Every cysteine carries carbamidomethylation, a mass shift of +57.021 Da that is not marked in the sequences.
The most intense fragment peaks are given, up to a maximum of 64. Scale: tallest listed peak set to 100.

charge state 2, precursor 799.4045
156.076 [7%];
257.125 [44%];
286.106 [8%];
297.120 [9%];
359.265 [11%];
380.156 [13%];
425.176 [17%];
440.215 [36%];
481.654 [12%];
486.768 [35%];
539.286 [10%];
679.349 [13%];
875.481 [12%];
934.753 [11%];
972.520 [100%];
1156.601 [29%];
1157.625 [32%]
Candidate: AGQANPSPPVGPALGQH
How sure: high
Modifications: none
Elemental formula: C69H108N22O22
Bond coverage: 6 of 16
Order not shown by the fragments: A1-Q3, A4-N5, P6-S7, P9-V10, G11-Q16
Ion assignments:
m/z 156.08: y1
m/z 257.13: b3
m/z 425.18: b5-17
m/z 486.77: y10^2
m/z 679.35: y7
m/z 875.48: y9
m/z 972.52: y10
m/z 1156.60: y12

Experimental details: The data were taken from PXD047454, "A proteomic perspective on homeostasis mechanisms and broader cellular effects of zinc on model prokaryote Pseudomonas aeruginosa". The sample originates from Pseudomonas aeruginosa PAO1. The sample: material: cells; medium: M9 minimal medium; time: 16 h (mid-log phase). Protease used: trypsin. Source instrument: Q Exactive.